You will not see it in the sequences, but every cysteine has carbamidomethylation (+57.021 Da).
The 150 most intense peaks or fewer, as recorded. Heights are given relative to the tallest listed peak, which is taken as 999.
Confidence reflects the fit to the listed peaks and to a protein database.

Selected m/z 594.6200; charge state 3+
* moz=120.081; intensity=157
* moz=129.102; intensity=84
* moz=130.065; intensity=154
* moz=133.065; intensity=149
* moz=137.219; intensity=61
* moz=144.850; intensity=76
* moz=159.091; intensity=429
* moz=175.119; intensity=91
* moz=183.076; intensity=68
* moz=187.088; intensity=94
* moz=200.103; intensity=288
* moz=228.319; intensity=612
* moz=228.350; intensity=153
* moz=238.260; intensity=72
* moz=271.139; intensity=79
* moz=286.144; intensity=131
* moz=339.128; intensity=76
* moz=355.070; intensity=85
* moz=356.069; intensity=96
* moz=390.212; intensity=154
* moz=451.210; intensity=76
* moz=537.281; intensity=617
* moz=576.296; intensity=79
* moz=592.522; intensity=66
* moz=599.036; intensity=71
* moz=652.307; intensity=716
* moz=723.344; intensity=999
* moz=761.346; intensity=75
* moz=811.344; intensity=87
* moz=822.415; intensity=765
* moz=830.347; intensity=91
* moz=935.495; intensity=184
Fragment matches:
723.344 → y6
822.415 → y7
652.307 → y5
537.281 → y4
159.091 → immonium W
200.103 → b2
935.495 → y8
120.081 → immonium F
390.212 → y3
175.119 → y1
830.347 → b8-17
271.139 → b3
183.076 → b2-17
Proposed peptide: AQADTSSWLVADFSQR, confident
Elemental formula: C77H116N22O27 | Calculated monoisotopic mass: 1780.8380 Da | Mass error: +0.1 ppm | Explained intensity: 67% | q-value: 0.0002 | From protein: PilC1 (pilC1, B6SE66) | Protein positions: 551-566 | Organism: Kingella kingae | Neutral mass: 1780.838 Da

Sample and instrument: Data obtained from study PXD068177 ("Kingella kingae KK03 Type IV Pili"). Origin (species): Kingella kingae PYKK081. Recorded for this sample: strain: KK03; genotype: wild type; material: purified type IV pili; medium: chocolate agar. The digestion used trypsin. Measurements were performed with Orbitrap Exploris 480 as the instrument.